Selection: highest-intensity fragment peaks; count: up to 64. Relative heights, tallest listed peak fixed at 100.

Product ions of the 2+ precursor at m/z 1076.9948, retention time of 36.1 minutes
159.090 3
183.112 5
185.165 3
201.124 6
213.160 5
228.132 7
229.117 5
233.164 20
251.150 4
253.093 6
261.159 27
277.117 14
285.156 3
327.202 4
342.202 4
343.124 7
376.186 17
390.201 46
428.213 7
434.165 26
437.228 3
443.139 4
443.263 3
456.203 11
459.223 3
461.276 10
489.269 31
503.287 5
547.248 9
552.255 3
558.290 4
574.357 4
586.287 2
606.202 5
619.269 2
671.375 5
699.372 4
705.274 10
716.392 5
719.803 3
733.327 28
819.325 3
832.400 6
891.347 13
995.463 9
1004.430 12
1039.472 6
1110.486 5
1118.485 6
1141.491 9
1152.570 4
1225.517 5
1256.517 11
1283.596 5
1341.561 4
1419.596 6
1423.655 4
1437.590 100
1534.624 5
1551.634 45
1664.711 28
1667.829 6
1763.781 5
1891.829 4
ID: IFEVLNPDDDYVWIHDY
P(correct): 0.99
Other possibilities: none
Monoisotopic mass: 2151.9789 Da | Bonds covered: 12 of 16 | Neutral mass: 2151.975 Da
Explained peaks:
immonium W 159.090
int VL-CO 185.165
int EV-CO 201.124
int VL 213.160
int LN 228.132
int EV 229.117
a2 233.164
int IH 251.150
int HD 253.093
b2 261.159
int FE 277.117
int VLN 327.202
int EVL 342.202
int FEV 376.186
b3 390.201
y3 434.165
int WIH 437.228
int PDDD 443.139
a4 461.276
b4 489.269
y4 547.248
int WIHD 552.255
int PDDDY 606.202
b6-NH3 699.372
int PDDDYV 705.274
b6 716.392
y5 733.327
y6 832.400
y7 995.463
y8 1110.486
b10-NH3 1141.491
y9 1225.517
y11-H2O 1419.596
y11 1437.590
y12-NH3 1534.624
y12 1551.634
y13 1664.711
y14 1763.781

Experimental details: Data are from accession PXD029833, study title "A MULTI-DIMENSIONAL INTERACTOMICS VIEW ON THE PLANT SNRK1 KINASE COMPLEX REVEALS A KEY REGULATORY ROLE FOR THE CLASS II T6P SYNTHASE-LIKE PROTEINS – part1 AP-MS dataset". The sample was sourced from Arabidopsis thaliana. GSrhino tag affinity purification on IgG magnetic beads from total protein extracts (some with DSP cross-linking or digitonin, or TAP), on-bead or in-solution Trypsin/Lys-C digestion, label-free LC-MS/MS on LTQ Orbitrap Velos or Q Exactive. The digesting enzyme was trypsin.